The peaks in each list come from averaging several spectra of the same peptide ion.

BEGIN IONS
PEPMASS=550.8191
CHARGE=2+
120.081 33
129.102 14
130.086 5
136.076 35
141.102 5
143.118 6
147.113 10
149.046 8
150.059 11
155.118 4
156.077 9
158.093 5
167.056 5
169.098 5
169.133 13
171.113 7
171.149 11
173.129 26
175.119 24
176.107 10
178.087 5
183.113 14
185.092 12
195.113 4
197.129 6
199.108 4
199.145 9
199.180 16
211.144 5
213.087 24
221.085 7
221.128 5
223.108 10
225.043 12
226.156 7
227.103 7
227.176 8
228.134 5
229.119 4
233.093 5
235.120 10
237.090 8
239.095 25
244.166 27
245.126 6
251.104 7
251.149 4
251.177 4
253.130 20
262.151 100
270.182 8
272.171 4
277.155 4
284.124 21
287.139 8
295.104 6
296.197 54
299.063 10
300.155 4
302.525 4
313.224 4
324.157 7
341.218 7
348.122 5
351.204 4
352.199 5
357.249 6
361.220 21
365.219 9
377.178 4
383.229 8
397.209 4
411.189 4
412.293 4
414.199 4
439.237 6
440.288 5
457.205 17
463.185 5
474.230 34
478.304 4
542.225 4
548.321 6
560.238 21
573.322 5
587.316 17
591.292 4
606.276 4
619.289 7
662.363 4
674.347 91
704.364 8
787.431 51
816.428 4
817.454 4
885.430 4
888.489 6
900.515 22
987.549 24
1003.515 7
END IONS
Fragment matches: 175.12 is y1 | 262.15 is y2 | 377.18 is y3 | 474.23 is y4 | 587.32 is y5 | 674.35 is y6 | 787.43 is y7 | 900.52 is y8 | 987.55 is y9 | 158.09 is y1-NH3 | 245.13 is y2-NH3 | 457.21 is y4-NH3 | 183.11 is b2-H2O | 296.20 is b3-H2O | 173.13 is a2 | 185.09 is internal PD-CO | 199.18 is internal LL-CO | 211.14 is internal LP | 213.09 is internal PD | 227.18 is internal LL
Plausible peptides:
1) ISLLSLPDSR | 99%
Mods: none
Elemental formula: C48H85N13O16
Protein match: RecBCD enzyme subunit RecC (recC, P07648)

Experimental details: Derived from Escherichia coli. Fragmentation used: HCD.